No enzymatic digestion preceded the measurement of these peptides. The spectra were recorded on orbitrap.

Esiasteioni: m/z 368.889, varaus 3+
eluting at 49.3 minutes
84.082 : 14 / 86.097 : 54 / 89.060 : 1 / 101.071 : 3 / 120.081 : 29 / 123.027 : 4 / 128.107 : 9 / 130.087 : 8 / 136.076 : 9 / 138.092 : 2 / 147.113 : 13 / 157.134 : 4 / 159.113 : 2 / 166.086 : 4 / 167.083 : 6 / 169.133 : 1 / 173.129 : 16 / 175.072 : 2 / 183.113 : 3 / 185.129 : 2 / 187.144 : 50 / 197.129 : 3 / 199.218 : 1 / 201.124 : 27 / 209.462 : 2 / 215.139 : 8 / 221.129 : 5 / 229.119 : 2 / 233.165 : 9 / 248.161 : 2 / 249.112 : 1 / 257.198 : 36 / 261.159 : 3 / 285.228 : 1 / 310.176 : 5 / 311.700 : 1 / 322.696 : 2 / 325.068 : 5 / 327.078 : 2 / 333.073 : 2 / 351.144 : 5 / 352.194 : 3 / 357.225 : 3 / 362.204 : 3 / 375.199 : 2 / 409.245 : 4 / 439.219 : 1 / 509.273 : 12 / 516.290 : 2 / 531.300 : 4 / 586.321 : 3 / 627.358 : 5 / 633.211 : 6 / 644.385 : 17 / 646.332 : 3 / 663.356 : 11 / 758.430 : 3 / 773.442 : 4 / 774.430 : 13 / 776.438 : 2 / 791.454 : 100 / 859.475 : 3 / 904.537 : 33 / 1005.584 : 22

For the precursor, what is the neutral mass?
Neutral mass = 3 × (m/z − 1.00728) = 1103.645 Da.

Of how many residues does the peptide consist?
Number of residues: 10.

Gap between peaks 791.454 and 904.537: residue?
The gap comes to 113.083. The residue that fits is leucine or isoleucine (L/I), residue mass 113.084.

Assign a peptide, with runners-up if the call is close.
  VTIFIRGGNK [99%]

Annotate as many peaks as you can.
84.082 (imm(K-NH3)), 86.097 (imm(L/I)), 120.081 (imm(F)), 130.087 (y1-NH3), 147.113 (y1), 173.129 (a2), 183.113 (b2-H2O), 187.144 (internal-TI-CO), 197.129 (internal-TI-H2O), 201.124 (b2), 215.139 (internal-TI), 261.159 (y2), 322.696 (y6^2+), 357.225 (b6-NH3^2+), 375.199 (y4), 531.300 (y5), 627.358 (y6-NH3), 644.385 (y6), 774.430 (y7-NH3), 791.454 (y7), 904.537 (y8), 1005.584 (y9)

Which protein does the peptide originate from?
T-complex protein 1 subunit epsilon (CCT5, P48643), residues 383 to 392.

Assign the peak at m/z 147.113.
The peak at m/z 147.113 is the ion y1, which here means the last residue (K), charge 1+.

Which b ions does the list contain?
b2.